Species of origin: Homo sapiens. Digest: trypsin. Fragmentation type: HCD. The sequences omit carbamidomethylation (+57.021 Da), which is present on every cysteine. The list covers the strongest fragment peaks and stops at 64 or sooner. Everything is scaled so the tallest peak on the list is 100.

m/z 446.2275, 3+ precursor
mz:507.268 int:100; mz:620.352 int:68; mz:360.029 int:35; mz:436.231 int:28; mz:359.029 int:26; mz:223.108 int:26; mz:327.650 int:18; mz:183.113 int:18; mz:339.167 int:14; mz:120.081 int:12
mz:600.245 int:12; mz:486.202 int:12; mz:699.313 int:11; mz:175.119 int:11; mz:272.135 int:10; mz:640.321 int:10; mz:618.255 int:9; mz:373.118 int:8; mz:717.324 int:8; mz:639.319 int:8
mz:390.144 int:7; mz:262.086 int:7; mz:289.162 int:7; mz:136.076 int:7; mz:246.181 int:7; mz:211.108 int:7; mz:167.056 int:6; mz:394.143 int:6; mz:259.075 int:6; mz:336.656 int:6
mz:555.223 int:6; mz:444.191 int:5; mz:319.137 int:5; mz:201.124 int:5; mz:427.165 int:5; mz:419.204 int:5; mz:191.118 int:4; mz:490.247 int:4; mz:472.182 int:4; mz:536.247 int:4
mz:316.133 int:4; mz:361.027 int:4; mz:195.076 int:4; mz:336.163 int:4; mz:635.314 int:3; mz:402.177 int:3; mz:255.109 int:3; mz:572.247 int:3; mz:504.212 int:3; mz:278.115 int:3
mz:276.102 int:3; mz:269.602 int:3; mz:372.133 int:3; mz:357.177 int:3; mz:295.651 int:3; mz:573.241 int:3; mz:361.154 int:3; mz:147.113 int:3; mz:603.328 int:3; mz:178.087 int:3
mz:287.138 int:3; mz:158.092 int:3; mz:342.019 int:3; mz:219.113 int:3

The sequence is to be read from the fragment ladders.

The neutral mass calculated from the precursor m/z 446.2275 and charge 3+ is 1335.661 Da.

Start at 19.018 (water plus a proton) and follow the y series from the C-terminus:
y1 175.119: +156.101 = R
y2 289.162: +114.043 = N
y3 436.231: +147.069 = F
y4 507.268: +71.037 = A
y5 620.352: +113.084 = L/I
Gap between the last y ion and the whole peptide (MH+): 716.32 = residues not identified by this step

The b ladder begins at 1.007 (a proton) and is read from the N-terminus:
b 357.177: +356.170 = residues not identified by this step
b 504.212: +147.035 = M(+15.99)
b 618.255: +114.043 = N
b 717.324: +99.069 = V

Sequence with mass gaps: <gap 356.170>M[+15.9949]NVLAFNR. L = Leu or Ile.

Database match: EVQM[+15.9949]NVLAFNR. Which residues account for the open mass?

356.170 = EVQ (calculated 356.170)
The peptide's calculated mass is 1335.661 Da.

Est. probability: 99%
Assigned peaks:
y1: 175.119
y2: 289.162
y3: 436.231
y4: 507.268
y5: 620.352
b3: 357.177
b4: 504.212
b5: 618.255
b6: 717.324
y1-NH3: 158.092
y2-NH3: 272.135
y3-NH3: 419.204
y5-NH3: 603.328
b2-H2O: 211.108
b3-H2O: 339.167
b4-H2O: 486.202
b5-H2O: 600.245
b6-H2O: 699.313
a2: 201.124
internal-AF-CO: 191.118
internal-AF: 219.113
internal-M[+15.9949]N: 262.086
internal-QM[+15.9949]: 276.102
internal-M[+15.9949]NV: 361.154
internal-QM[+15.9949]N: 390.144
imm F: 120.081